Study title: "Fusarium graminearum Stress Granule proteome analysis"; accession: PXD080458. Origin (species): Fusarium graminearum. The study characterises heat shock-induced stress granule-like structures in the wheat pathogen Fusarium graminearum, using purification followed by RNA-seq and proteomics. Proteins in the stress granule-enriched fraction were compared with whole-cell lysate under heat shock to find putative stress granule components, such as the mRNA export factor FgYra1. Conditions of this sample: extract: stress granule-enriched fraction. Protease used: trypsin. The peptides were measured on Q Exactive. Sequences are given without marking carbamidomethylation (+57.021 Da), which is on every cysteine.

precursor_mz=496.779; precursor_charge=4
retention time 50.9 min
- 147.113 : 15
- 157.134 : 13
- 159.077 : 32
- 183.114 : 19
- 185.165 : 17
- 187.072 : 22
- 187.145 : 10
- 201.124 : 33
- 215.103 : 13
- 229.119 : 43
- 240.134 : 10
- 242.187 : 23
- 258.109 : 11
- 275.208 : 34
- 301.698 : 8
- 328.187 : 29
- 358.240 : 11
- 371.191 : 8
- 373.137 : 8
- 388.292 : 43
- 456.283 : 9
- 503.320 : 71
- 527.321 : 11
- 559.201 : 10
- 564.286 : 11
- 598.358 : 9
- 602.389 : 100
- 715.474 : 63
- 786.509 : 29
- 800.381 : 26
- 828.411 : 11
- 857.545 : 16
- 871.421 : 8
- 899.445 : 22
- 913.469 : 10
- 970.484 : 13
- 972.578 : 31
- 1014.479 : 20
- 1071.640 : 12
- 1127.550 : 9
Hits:
1. LDANEEKLVDAALVDLKK	confident, 99%
Modified residues: none | Backbone bonds with an ion: 12 of 17 | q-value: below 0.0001 | Measured neutral mass: 1983.087 Da | Order not fixed by the main ion series: L1-D2, A3-K7
Identified fragments: 602.389 y5; 503.320 y4; 715.474 y6; 229.119 b2; 388.292 y3; 275.208 y2; 201.124 a2; 159.077 int DA-CO; 972.578 y9; 786.509 y7; 328.187 int LVD; 800.381 b7; 242.187 int KL; 187.072 int DA; 857.545 y8; 147.113 y1; 215.103 int VD; 1071.640 y10; 564.286 b10++; 258.109 int DAA; 358.240 y6++; 527.321 y10-H2O++; 913.469 b8; 456.283 int KLVD; 1127.550 b10; 371.191 int DAAL; 373.137 int NEE; 301.698 y5++